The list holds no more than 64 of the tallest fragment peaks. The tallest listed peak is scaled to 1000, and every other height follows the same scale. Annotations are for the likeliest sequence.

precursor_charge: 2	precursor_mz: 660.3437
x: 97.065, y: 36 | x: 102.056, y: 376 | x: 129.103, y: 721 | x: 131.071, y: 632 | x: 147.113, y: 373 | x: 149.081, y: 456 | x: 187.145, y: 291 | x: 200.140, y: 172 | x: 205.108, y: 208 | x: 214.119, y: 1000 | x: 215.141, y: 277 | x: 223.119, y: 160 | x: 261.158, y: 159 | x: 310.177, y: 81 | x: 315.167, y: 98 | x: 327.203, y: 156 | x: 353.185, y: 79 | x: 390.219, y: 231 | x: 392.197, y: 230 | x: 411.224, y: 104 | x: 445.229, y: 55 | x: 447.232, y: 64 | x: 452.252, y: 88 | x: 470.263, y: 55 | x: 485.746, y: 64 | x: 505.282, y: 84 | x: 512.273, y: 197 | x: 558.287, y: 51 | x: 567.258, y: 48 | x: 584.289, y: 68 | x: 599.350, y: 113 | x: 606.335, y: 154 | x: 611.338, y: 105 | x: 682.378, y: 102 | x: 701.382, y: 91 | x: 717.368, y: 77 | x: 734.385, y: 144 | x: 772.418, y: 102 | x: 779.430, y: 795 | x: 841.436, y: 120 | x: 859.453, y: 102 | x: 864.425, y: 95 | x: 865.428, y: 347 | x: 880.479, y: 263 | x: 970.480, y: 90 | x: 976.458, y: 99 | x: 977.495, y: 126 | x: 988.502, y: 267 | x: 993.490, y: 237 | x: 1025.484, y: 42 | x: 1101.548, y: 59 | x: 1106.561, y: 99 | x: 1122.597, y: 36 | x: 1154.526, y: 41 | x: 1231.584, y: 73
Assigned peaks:
ion	m/z
y(1)+	147.113
y(2)+	261.158
y(3)+	392.197
y(4)+	505.282
y(5)+	606.335
y(6)+	734.385
y(7)+	865.428
y(8)+	993.490
y(9)+	1106.561
b(2)+	214.119
b(3)+	327.203
y(1)-H2O+	129.103
y(6)-NH3+	717.368
y(8)-NH3+	976.458
b(3)-NH3+	310.177
Best candidate: VNIQMQTIMNK
How sure: very strong
Mods: none
Molecular formula: C55H98N16O17S2
Calculated monoisotopic mass: 1318.6737 Da
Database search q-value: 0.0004
Species: Plasmodium falciparum
Measured neutral mass: 1318.673 Da

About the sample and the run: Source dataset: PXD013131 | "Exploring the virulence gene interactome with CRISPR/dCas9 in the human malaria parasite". The specimen is from Plasmodium falciparum 3D7. Experimental condition: strain: 3D7. The proteins were cleaved with trypsin. The mass spectrometer used was Q Exactive HF-X, with HCD as the fragmentation method.